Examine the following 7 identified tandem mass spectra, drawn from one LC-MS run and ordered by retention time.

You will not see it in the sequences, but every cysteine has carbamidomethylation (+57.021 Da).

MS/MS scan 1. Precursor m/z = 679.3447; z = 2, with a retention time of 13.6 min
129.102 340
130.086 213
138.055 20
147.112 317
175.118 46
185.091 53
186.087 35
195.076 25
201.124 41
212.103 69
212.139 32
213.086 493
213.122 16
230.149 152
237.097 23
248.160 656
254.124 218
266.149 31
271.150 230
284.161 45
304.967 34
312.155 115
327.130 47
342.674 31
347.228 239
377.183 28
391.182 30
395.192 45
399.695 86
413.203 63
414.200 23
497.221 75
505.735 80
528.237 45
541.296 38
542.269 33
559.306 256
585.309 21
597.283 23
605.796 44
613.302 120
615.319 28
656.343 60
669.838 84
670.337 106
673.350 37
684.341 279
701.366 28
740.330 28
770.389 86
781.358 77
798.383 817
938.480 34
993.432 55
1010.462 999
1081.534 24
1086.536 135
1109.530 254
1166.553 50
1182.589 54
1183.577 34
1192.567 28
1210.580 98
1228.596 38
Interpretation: NRPSSAANPDVTK at M+1 - 0.99
Labelled peaks:
129.102 340 y1-H2O
130.086 213 y1-NH3
138.055 20 ?
147.112 317 y1
175.118 46 ?
185.091 53 int. PS
186.087 35 int. AN
195.076 25 ?
201.124 41 int. VT
212.103 69 int. NP
212.139 32 ?
213.086 493 int. PD
213.122 16 ?
230.149 152 y2-H2O
237.097 23 ?
248.160 656 y2
254.124 218 b2-NH3
266.149 31 ?
271.150 230 b2
284.161 45 ?
304.967 34 ?
312.155 115 int. PDV
327.130 47 int. NPD
342.674 31 b7 2+
347.228 239 y3
377.183 28 ?
391.182 30 b8-NH3 2+
395.192 45 ?
399.695 86 b8 2+
413.203 63 int. PDVT
414.200 23 int. PSSAA
497.221 75 b10-NH3 2+
505.735 80 b10 2+
528.237 45 int. PSSAAN
541.296 38 y5-H2O
542.269 33 b5
559.306 256 y5
585.309 21 a6
597.283 23 b12-NH3 2+
605.796 44 b12 2+
613.302 120 b6
615.319 28 ?
656.343 60 a7
669.838 84 p-H2O 2+
670.337 106 p-NH3 2+
673.350 37 y6
684.341 279 b7
701.366 28 ?
740.330 28 ?
770.389 86 a8
781.358 77 b8-NH3
798.383 817 b8
938.480 34 ?
993.432 55 b10-NH3
1010.462 999 b10
1081.534 24 a11
1086.536 135 y11
1109.530 254 b11
1166.553 50 ?
1182.589 54 a12
1183.577 34 ?
1192.567 28 b12-H2O
1210.580 98 b12
1228.596 38 ?

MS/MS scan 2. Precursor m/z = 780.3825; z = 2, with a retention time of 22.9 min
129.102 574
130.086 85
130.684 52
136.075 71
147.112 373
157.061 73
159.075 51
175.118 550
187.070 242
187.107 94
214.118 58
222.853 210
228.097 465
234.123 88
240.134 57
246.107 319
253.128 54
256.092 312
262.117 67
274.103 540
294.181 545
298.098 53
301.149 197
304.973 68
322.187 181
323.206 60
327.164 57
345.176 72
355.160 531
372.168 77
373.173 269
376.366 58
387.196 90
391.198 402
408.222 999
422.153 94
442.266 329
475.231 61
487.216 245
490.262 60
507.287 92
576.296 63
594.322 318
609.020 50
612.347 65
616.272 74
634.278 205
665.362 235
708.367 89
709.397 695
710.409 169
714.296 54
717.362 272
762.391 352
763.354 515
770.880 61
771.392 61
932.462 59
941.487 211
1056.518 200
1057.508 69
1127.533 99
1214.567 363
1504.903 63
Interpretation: SSAVSADTMPPKPDR at M+1 - 0.99
Labelled peaks:
129.102 574 ?
130.086 85 ?
130.684 52 ?
136.075 71 ?
147.112 373 ?
157.061 73 b2-H2O
159.075 51 ?
175.118 550 y1
187.070 242 ?
187.107 94 ?
214.118 58 ?
222.853 210 ?
228.097 465 b3-H2O
234.123 88 ?
240.134 57 ?
246.107 319 b3
253.128 54 ?
256.092 312 int. SAD-H2O
262.117 67 ?
274.103 540 int. SAD
294.181 545 ?
298.098 53 ?
301.149 197 ?
304.973 68 ?
322.187 181 ?
323.206 60 int. PPK
327.164 57 b4-H2O
345.176 72 b4
355.160 531 ?
372.168 77 ?
373.173 269 int. VSAD
376.366 58 ?
387.196 90 y3
391.198 402 ?
408.222 999 ?
422.153 94 ?
442.266 329 ?
475.231 61 ?
487.216 245 ?
490.262 60 ?
507.287 92 ?
576.296 63 ?
594.322 318 ?
609.020 50 ?
612.347 65 y5
616.272 74 ?
634.278 205 ?
665.362 235 ?
708.367 89 ?
709.397 695 y6
710.409 169 ?
714.296 54 ?
717.362 272 ?
762.391 352 ?
763.354 515 ?
770.880 61 p-H2O 2+
771.392 61 ?
932.462 59 ?
941.487 211 y8
1056.518 200 y9
1057.508 69 ?
1127.533 99 y10
1214.567 363 y11
1504.903 63 ?

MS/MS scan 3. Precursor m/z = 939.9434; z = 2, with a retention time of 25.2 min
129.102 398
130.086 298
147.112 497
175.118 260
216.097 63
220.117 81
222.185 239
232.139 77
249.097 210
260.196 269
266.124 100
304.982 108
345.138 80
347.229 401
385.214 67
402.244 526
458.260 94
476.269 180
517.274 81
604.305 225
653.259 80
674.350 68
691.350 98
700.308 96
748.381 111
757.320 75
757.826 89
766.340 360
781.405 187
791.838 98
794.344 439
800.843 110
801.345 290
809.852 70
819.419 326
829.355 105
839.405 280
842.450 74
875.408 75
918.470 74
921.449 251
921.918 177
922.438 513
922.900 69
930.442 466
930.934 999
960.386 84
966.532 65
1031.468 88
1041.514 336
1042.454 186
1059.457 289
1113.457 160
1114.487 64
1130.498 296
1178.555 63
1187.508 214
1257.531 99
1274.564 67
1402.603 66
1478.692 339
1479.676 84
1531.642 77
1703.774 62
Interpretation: QHYRDEMVAGSQESIK at M+1 - 0.99
Labelled peaks:
129.102 398 y1-H2O
130.086 298 y1-NH3
147.112 497 y1
175.118 260 ?
216.097 63 int. SQ
220.117 81 ?
222.185 239 ?
232.139 77 ?
249.097 210 b2-NH3
260.196 269 y2
266.124 100 b2
304.982 108 ?
345.138 80 int. SQE
347.229 401 y3
385.214 67 ?
402.244 526 ?
458.260 94 y4-H2O
476.269 180 y4
517.274 81 ?
604.305 225 ?
653.259 80 ?
674.350 68 ?
691.350 98 y6
700.308 96 b5
748.381 111 y7
757.320 75 b13-H2O 2+
757.826 89 b13-NH3 2+
766.340 360 b13 2+
781.405 187 ?
791.838 98 ?
794.344 439 ?
800.843 110 b14-H2O 2+
801.345 290 b14-NH3 2+
809.852 70 b14 2+
819.419 326 y8
829.355 105 b6
839.405 280 ?
842.450 74 ?
875.408 75 y15 2+
918.470 74 ?
921.449 251 ?
921.918 177 ?
922.438 513 ?
922.900 69 ?
930.442 466 p-H2O 2+
930.934 999 p-NH3 2+
960.386 84 b7
966.532 65 ?
1031.468 88 a8
1041.514 336 ?
1042.454 186 b8-NH3
1059.457 289 b8
1113.457 160 b9-NH3
1114.487 64 ?
1130.498 296 b9
1178.555 63 y11
1187.508 214 b10
1257.531 99 b11-NH3
1274.564 67 b11
1402.603 66 b12
1478.692 339 ?
1479.676 84 ?
1531.642 77 b13
1703.774 62 ?

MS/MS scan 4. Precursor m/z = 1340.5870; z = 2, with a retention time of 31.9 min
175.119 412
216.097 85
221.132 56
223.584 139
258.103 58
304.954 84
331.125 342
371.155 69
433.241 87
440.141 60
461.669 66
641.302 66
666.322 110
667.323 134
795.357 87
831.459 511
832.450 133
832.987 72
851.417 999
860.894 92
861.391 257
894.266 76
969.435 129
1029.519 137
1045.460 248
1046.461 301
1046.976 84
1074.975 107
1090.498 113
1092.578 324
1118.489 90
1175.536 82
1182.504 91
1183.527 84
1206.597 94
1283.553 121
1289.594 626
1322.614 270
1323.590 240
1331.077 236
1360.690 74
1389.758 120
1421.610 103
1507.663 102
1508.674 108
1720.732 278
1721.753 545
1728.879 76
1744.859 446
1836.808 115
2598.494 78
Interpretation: SQDLSGPASN(deam)GGVSHTHSYEAQYER at M+2 - 0.90
Labelled peaks:
175.119 412 y1
216.097 85 b2
221.132 56 ?
223.584 139 ?
258.103 58 ?
304.954 84 ?
331.125 342 b3
371.155 69 int. PASN(deam)
433.241 87 ?
440.141 60 ?
461.669 66 ?
641.302 66 ?
666.322 110 y5
667.323 134 y5 isotope
795.357 87 y6
831.459 511 ?
832.450 133 ?
832.987 72 ?
851.417 999 ?
860.894 92 b18 2+
861.391 257 b18 2+ isotope
894.266 76 ?
969.435 129 ?
1029.519 137 ?
1045.460 248 y8
1046.461 301 y8 isotope
1046.976 84 ?
1074.975 107 ?
1090.498 113 ?
1092.578 324 ?
1118.489 90 ?
1175.536 82 ?
1182.504 91 y9
1183.527 84 ?
1206.597 94 ?
1283.553 121 y10
1289.594 626 ?
1322.614 270 ?
1323.590 240 ?
1331.077 236 p-NH3 2+
1360.690 74 ?
1389.758 120 ?
1421.610 103 ?
1507.663 102 y12
1508.674 108 y12 isotope
1720.732 278 b18
1721.753 545 ?
1728.879 76 ?
1744.859 446 ?
1836.808 115 ?
2598.494 78 ?

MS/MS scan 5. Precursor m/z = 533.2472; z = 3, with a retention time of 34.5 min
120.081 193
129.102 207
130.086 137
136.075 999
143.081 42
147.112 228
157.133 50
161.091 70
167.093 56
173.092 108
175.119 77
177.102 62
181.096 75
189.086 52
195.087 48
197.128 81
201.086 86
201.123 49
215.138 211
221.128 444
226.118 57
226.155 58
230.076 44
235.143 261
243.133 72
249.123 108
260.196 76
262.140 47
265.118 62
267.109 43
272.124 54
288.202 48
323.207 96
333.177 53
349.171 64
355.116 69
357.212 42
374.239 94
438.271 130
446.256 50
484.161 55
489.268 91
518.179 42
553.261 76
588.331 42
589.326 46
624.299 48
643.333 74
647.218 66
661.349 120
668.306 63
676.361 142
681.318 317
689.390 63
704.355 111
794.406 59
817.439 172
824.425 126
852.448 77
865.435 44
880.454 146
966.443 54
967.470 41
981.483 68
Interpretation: VYCGHEYTVN(deam)NLK - 0.95
Labelled peaks:
120.081 193 ?
129.102 207 y1-H2O
130.086 137 y1-NH3
136.075 999 imm(Y)
143.081 42 ?
147.112 228 y1
157.133 50 ?
161.091 70 ?
167.093 56 ?
173.092 108 ?
175.119 77 ?
177.102 62 ?
181.096 75 ?
189.086 52 ?
195.087 48 ?
197.128 81 ?
201.086 86 ?
201.123 49 ?
215.138 211 ?
221.128 444 ?
226.118 57 ?
226.155 58 ?
230.076 44 ?
235.143 261 a2
243.133 72 ?
249.123 108 ?
260.196 76 y2
262.140 47 ?
265.118 62 ?
267.109 43 ?
272.124 54 ?
288.202 48 ?
323.207 96 ?
333.177 53 ?
349.171 64 ?
355.116 69 int. CGH
357.212 42 y3-NH3
374.239 94 y3
438.271 130 ?
446.256 50 ?
484.161 55 int. CGHE
489.268 91 y4
518.179 42 int. YCGH
553.261 76 ?
588.331 42 y5
589.326 46 ?
624.299 48 ?
643.333 74 ?
647.218 66 ?
661.349 120 ?
668.306 63 y11 2+
676.361 142 ?
681.318 317 ?
689.390 63 y6
704.355 111 ?
794.406 59 ?
817.439 172 ?
824.425 126 ?
852.448 77 y7
865.435 44 ?
880.454 146 ?
966.443 54 ?
967.470 41 ?
981.483 68 y8

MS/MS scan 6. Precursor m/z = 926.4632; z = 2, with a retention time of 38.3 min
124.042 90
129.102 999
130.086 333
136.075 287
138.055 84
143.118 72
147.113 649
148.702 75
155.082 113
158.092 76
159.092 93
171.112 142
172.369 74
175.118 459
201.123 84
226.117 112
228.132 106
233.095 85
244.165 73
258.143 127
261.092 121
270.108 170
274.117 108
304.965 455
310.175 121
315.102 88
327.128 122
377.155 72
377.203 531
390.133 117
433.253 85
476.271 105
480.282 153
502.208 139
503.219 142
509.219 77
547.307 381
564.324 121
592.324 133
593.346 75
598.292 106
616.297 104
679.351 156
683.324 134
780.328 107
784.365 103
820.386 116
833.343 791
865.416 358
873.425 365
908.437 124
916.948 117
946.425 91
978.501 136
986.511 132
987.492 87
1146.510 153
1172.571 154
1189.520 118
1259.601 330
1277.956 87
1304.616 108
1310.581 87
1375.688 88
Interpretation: VALGNHSADLGPGDAVTEK at M+1 - 0.99
Labelled peaks:
124.042 90 ?
129.102 999 y1-H2O
130.086 333 y1-NH3
136.075 287 ?
138.055 84 ?
143.118 72 a2
147.113 649 y1
148.702 75 ?
155.082 113 ?
158.092 76 ?
159.092 93 ?
171.112 142 b2
172.369 74 ?
175.118 459 ?
201.123 84 ?
226.117 112 ?
228.132 106 ?
233.095 85 ?
244.165 73 ?
258.143 127 y2-H2O
261.092 121 ?
270.108 170 int. PGD
274.117 108 ?
304.965 455 ?
310.175 121 ?
315.102 88 ?
327.128 122 int. GPGD
377.155 72 ?
377.203 531 y3
390.133 117 ?
433.253 85 ?
476.271 105 y4
480.282 153 ?
502.208 139 ?
503.219 142 ?
509.219 77 ?
547.307 381 y5
564.324 121 a6
592.324 133 b6
593.346 75 ?
598.292 106 ?
616.297 104 ?
679.351 156 b7
683.324 134 ?
780.328 107 ?
784.365 103 y16 2+
820.386 116 ?
833.343 791 ?
865.416 358 b9
873.425 365 y9
908.437 124 ?
916.948 117 p-H2O 2+
946.425 91 ?
978.501 136 b10
986.511 132 y10
987.492 87 ?
1146.510 153 ?
1172.571 154 y12
1189.520 118 ?
1259.601 330 y13
1277.956 87 ?
1304.616 108 b14
1310.581 87 ?
1375.688 88 ?

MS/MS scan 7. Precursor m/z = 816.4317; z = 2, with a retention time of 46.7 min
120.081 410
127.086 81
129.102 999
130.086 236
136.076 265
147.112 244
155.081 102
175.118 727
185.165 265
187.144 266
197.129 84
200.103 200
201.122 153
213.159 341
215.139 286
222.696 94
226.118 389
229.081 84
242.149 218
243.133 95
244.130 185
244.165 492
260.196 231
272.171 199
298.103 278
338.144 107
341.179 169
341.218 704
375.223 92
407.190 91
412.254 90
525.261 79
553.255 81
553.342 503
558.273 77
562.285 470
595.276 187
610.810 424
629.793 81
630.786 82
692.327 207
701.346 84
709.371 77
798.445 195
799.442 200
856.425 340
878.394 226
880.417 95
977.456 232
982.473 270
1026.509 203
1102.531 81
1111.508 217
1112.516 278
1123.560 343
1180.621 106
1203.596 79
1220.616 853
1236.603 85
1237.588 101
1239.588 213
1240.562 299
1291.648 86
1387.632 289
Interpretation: VLQAPPPDIGN(deam)GEVPK - 0.90
Labelled peaks:
120.081 410 ?
127.086 81 ?
129.102 999 y1-H2O
130.086 236 y1-NH3
136.076 265 ?
147.112 244 y1
155.081 102 ?
175.118 727 ?
185.165 265 a2
187.144 266 ?
197.129 84 ?
200.103 200 ?
201.122 153 ?
213.159 341 b2
215.139 286 ?
222.696 94 ?
226.118 389 ?
229.081 84 ?
242.149 218 ?
243.133 95 ?
244.130 185 ?
244.165 492 y2
260.196 231 ?
272.171 199 ?
298.103 278 ?
338.144 107 ?
341.179 169 ?
341.218 704 b3
375.223 92 ?
407.190 91 int. PPPD
412.254 90 b4
525.261 79 ?
553.255 81 ?
553.342 503 ?
558.273 77 ?
562.285 470 y11 2+
595.276 187 ?
610.810 424 y12 2+
629.793 81 ?
630.786 82 ?
692.327 207 ?
701.346 84 y7
709.371 77 ?
798.445 195 ?
799.442 200 ?
856.425 340 ?
878.394 226 ?
880.417 95 ?
977.456 232 ?
982.473 270 ?
1026.509 203 y10
1102.531 81 ?
1111.508 217 ?
1112.516 278 ?
1123.560 343 y11
1180.621 106 ?
1203.596 79 y12-NH3
1220.616 853 y12
1236.603 85 ?
1237.588 101 ?
1239.588 213 ?
1240.562 299 ?
1291.648 86 y13
1387.632 289 ?

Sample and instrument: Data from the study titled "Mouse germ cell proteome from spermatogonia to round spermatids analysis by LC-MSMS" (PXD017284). This sample is of Mus musculus origin. Sample details: material: male germ cells; time: round spermatids; fraction: fraction 1. Cleaved with trypsin. Tandem mass spectra were obtained on Q Exactive HF by means of HCD fragmentation.